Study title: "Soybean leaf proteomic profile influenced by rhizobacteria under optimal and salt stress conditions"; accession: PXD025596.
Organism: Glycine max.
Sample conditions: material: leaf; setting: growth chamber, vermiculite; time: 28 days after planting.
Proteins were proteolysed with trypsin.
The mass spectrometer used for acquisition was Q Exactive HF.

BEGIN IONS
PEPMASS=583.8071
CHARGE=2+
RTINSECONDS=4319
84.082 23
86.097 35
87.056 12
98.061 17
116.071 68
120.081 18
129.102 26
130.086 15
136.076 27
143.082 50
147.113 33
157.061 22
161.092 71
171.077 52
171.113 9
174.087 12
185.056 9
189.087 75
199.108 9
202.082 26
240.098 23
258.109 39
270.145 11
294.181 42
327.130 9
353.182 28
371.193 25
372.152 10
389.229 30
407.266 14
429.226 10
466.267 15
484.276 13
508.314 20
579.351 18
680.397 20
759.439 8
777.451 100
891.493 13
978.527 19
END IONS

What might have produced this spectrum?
{"STSNPTATIFK": "firm, 99%"}

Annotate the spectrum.
y1 147.113
y2 294.181
y3 407.266
y4 508.314
y5 579.351
y6 680.397
y7 777.451
y7++ 389.229
y8 891.493
y9 978.527
b2 189.087
y1-H2O 129.102
y1-NH3 130.086
y7-H2O 759.439
b2-H2O 171.077
b3-H2O 258.109
b4-H2O 372.152
a2 161.092
int PT-CO 171.113
int SN-CO 174.087
int PT 199.108
int SN 202.082
int PTA 270.145
int PTAT 371.193
int PTATI 484.276
immonium K-NH3 84.082
immonium L/I 86.097
immonium N 87.056
immonium F 120.081

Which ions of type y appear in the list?
y1, y2, y3, y4, y5, y6, y7, y8 and y9.